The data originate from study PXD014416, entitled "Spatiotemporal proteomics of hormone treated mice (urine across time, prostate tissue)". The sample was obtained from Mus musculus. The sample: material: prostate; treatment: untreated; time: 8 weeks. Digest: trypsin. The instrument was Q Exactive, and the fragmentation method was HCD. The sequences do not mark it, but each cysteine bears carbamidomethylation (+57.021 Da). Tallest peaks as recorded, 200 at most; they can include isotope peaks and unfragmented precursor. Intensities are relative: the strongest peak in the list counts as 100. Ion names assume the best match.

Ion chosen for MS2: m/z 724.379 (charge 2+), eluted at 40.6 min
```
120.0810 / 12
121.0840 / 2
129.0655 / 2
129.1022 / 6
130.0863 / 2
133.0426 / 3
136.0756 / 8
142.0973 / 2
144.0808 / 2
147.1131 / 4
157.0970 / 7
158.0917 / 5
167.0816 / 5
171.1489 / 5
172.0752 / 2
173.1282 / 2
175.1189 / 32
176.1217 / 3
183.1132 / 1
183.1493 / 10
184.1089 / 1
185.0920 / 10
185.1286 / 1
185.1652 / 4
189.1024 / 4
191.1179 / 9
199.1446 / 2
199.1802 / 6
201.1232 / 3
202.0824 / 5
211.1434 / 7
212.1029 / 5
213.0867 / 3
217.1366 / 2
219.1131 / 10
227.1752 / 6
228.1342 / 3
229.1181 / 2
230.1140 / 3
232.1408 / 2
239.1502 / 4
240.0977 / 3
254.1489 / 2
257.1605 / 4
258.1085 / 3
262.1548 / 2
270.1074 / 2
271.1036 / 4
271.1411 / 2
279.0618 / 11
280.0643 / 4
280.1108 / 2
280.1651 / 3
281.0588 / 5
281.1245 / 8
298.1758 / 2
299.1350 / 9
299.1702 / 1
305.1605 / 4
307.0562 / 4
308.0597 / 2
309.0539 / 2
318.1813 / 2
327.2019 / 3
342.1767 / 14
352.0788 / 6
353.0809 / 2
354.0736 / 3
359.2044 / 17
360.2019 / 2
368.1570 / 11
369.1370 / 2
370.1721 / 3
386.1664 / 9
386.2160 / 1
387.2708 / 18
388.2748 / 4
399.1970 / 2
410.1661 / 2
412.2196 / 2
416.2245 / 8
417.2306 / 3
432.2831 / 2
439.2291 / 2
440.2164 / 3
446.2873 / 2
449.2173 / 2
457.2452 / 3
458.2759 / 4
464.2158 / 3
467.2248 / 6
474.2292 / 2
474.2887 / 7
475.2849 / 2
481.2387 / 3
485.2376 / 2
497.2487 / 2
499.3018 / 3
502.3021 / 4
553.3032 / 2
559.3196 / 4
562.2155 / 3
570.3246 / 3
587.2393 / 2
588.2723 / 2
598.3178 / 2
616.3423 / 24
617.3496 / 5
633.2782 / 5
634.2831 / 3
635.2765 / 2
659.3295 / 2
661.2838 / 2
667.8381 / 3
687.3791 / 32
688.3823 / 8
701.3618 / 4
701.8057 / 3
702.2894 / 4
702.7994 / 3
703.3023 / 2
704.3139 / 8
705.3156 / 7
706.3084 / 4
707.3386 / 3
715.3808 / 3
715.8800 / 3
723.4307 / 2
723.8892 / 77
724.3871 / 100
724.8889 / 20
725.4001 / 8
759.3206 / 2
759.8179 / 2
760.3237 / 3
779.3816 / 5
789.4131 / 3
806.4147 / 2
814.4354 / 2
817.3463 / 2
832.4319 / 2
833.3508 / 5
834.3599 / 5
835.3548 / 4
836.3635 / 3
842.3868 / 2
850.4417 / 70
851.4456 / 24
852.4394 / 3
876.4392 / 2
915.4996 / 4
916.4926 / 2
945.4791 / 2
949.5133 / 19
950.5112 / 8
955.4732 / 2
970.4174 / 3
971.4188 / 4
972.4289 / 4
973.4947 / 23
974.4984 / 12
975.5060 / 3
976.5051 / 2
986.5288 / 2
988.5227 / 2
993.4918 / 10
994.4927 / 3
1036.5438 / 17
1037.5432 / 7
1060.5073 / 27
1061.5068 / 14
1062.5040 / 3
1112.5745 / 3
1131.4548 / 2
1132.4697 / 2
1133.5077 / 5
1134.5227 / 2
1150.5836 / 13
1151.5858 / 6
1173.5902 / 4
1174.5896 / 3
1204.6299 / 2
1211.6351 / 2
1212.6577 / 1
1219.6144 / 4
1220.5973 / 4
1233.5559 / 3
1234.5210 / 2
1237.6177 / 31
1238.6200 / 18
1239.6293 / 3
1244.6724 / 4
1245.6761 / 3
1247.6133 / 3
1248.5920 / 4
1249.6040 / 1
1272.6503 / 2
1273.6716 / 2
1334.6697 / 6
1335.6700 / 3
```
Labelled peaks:
m/z 129.0655: int(AG)
m/z 136.0756: imm Y
m/z 157.0970: int(PS-CO)
m/z 158.0917: y1-NH3
m/z 167.0816: int(PS-H2O)
m/z 173.1282: int(TV-CO)
m/z 175.1189: y1
m/z 176.1217: y1 M+1
m/z 183.1132: int(TV-H2O)
m/z 183.1493: a2
m/z 185.0920: int(PS)
m/z 201.1232: int(TV)
m/z 202.0824: int(SN)
m/z 211.1434: b2
m/z 212.1029: int(AGT-H2O)
m/z 230.1140: int(AGT)
m/z 280.1651: b3-H2O
m/z 281.1245: int(PSN-H2O)
m/z 298.1758: b3
m/z 299.1350: int(PSN)
m/z 342.1767: y3-NH3
m/z 359.2044: y3
m/z 386.1664: int(PSNS)
m/z 412.2196: b4
m/z 458.2759: y4
m/z 464.2158: int(NSVY)
m/z 481.2387: b5-H2O
m/z 485.2376: int(PSNSV)
m/z 559.3196: y5
m/z 570.3246: a6
m/z 598.3178: b6
m/z 616.3423: y6
m/z 617.3496: y6 M+1
m/z 659.3295: y13-NH3++
m/z 667.8381: y13++
m/z 687.3791: y7
m/z 688.3823: y7 M+1
m/z 715.3808: parent-H2O++
m/z 715.8800: parent-H2O++ M+1
m/z 850.4417: y8
m/z 851.4456: y8 M+1
m/z 949.5133: y9
m/z 950.5112: y9 M+1
m/z 1036.5438: y10
m/z 1037.5432: y10 M+1
m/z 1150.5836: y11
m/z 1151.5858: y11 M+1
m/z 1219.6144: y12-H2O
m/z 1220.5973: y12-NH3
m/z 1237.6177: y12
m/z 1238.6200: y12 M+1
m/z 1239.6293: y12 M+2
m/z 1334.6697: y13
m/z 1335.6700: y13 M+1
Ranked matches: {"LPSNSVYAGTVPSR": "very high"}
Monoisotopic mass: 1446.7467 Da
Backbone bonds with an ion: 12 of 13
Source protein: Mitochondrial antiviral-signaling protein (Mavs, Q8VCF0)
Residues: 326-339
Protein's organism: Mus musculus
Neutral mass: 1446.743 Da